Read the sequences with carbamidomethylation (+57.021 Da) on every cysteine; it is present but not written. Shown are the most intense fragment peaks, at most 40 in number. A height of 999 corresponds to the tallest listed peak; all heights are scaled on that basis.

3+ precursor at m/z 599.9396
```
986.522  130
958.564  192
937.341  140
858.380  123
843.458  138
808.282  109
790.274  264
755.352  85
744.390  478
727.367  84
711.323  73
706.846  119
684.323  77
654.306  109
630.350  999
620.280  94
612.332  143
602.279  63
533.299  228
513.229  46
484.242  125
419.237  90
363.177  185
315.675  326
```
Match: ASGNM(+15.99)DESFVNPGISEK (confidence 0.90)
PTMs: oxidation on M5; Cleavages seen: 5 of 16; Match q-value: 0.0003; Order not fixed by the main ion series: A1-S8, G13-K17
Explained peaks:
315.675	y6(2+)
484.242	int PGISE
533.299	y5
612.332	y6-H2O
630.350	y6
727.367	y7-NH3
744.390	y7
790.274	b8-H2O
808.282	b8
843.458	y8
937.341	b9-H2O

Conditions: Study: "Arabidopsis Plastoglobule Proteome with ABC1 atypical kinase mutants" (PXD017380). The biological source of the sample is Arabidopsis thaliana. Conditions of this sample: strain: Col-0; time: 2.5 weeks growth; medium: soil, 16 hour photoperiod. Digest: trypsin. The data come from Q Exactive.